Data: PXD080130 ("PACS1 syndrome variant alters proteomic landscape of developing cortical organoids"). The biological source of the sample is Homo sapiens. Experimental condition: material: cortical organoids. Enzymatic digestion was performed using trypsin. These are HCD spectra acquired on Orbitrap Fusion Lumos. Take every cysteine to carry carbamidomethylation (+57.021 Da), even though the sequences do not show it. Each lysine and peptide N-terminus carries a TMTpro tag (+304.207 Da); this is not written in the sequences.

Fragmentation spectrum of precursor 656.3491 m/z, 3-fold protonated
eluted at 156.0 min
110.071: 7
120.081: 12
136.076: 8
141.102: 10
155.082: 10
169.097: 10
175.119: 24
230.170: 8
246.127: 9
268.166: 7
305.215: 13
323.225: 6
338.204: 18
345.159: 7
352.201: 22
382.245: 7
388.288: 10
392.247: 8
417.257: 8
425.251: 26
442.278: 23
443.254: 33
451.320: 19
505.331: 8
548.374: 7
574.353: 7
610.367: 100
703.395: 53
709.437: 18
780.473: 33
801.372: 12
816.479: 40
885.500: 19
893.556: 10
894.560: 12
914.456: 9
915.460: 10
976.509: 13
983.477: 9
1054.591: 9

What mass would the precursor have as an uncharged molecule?
From (m/z − 1.00728) × 3 we get 1966.025 Da.

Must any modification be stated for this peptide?
Yes, this peptide has phosphorylation on S3.

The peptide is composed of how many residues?
15 residues.

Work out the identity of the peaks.
141.10  int PA-CO
155.08  int PG
169.10  int PA
175.12  y1+
268.17  int AVP
305.22  tag ion
345.16  int CLA
392.25  b1+
425.25  y4-NH3+
442.28  y4+
505.33  b2+
574.35  b3-H3PO4+
610.37  y6+
703.40  b4-H3PO4+
709.44  y7+
780.47  y8+
801.37  b4+
816.48  b5-H3PO4+
893.56  y9+
914.46  b5+
915.46  b5+ iso1
976.51  b6-H3PO4+

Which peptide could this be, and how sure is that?
SLS[Phospho]ELCLAVPAPGIR
ID confidence: 0.99

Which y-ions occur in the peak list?
y1, y4, y6, y7, y8 and y9.

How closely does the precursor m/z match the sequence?
Calculated m/z 656.3501 implies an error of -1.5 ppm.